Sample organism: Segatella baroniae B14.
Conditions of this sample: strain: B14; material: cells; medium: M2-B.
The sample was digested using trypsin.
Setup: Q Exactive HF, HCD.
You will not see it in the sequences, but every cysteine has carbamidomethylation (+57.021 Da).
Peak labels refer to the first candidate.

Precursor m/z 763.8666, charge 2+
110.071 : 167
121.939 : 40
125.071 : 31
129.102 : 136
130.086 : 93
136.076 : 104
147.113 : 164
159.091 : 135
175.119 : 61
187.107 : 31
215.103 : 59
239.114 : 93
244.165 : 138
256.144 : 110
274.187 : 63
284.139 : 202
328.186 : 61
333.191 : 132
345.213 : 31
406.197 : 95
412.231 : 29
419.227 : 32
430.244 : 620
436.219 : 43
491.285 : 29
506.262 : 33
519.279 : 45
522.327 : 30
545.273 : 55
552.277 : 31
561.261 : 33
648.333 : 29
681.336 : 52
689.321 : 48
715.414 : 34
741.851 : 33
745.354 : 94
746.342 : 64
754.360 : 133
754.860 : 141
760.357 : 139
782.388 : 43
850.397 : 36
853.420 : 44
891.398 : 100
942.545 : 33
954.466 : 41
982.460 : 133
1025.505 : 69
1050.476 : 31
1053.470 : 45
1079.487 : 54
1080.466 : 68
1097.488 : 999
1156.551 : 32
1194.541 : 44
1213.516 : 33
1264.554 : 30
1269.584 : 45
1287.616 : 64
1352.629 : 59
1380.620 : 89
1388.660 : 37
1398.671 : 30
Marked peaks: 147.113 (y1), 333.191 (y2), 430.244 (y3), 545.273 (y4), 745.354 (y6), 1269.584 (y10), 681.336 (b5), 782.388 (b6), 853.420 (b7), 982.460 (b8), 1097.488 (b9), 1194.541 (b10), 1380.620 (b11), 129.102 (y1-H2O), 130.086 (y1-NH3), 412.231 (y3-H2O), 1079.487 (b9-H2O), 1080.466 (b9-NH3), 954.466 (a8), 1352.629 (a11), 754.860 (precursor-H2O++), 256.144 (int. PW-CO), 284.139 (int. PW), 136.076 (imm. Y), 159.091 (imm. W)
What it could be:
  RTPYYTAEDPWK: 99%
Chemical formula: C71H99N17O21 | Explained intensity: 63% | Cleavages seen: 8 of 11 | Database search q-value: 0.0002 | Species: Segatella baroniae | Stretches of unproven order: R1-T2, P3-Y5